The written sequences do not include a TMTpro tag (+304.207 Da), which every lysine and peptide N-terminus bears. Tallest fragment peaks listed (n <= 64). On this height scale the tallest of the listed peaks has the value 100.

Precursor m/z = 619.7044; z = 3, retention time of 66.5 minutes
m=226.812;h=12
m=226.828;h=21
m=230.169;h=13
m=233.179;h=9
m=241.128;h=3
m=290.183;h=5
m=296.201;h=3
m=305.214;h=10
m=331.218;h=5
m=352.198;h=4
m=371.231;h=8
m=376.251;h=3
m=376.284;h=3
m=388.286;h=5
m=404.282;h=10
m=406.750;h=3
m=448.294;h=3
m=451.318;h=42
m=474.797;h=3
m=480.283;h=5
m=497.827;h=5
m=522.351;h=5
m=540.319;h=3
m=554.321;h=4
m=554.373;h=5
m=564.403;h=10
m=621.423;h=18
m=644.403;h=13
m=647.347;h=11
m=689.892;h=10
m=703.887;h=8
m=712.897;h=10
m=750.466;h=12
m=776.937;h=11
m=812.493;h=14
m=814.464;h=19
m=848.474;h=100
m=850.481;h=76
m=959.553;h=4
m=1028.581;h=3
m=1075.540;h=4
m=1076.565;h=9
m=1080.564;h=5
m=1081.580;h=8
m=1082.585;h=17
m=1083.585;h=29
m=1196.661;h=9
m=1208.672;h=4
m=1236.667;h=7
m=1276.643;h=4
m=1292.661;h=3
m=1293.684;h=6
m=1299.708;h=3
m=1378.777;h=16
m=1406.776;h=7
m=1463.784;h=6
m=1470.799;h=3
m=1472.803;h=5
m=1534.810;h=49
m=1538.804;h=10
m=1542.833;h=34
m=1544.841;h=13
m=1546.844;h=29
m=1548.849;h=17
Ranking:
1) VTRPAFMEGIK: confident, 99%
Modified residues: only the fixed ones | Matched intensity: 31% | Cleavages seen: 7 of 10 | Protein: nitrite reductase (cytochrome; ammonia-forming) (nrfA, Q6MJF3) | Position in protein: 205-215 | Taxon: Bdellovibrio bacteriovorus | Measured neutral mass: 1856.091 Da
Identified fragments:
m/z 451.318: y1
m/z 621.423: y3
m/z 1082.585: y7-NH3
m/z 1378.777: a10
m/z 812.493: b5-NH3
m/z 644.403: b3-NH3
m/z 750.466: y4
m/z 647.347: b9²⁺
m/z 305.214: tag ion
m/z 404.282: b1
m/z 564.403: y2
m/z 1196.661: y8
m/z 371.231: b4-NH3²⁺
m/z 703.887: b10²⁺
m/z 1406.776: b10
m/z 1236.667: b8
m/z 1293.684: b9
m/z 480.283: b6-NH3²⁺
m/z 331.218: b3²⁺
m/z 959.553: b6-NH3
m/z 1208.672: a8
m/z 554.321: b7²⁺
m/z 406.750: b5-NH3²⁺
m/z 1028.581: y6
m/z 376.284: a1

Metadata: The sample material stems from Bdellovibrio bacteriovorus HD100. Cell pellets boiled in SDS/DTT, SP3 cleanup, trypsin digestion, TMTpro 18-plex labelling with pooled reference, high-pH reversed-phase prefractionation into 9 pools, nano-LC C18 DDA on Orbitrap with HCD. Protease used: trypsin. MS used: Orbitrap Fusion Lumos.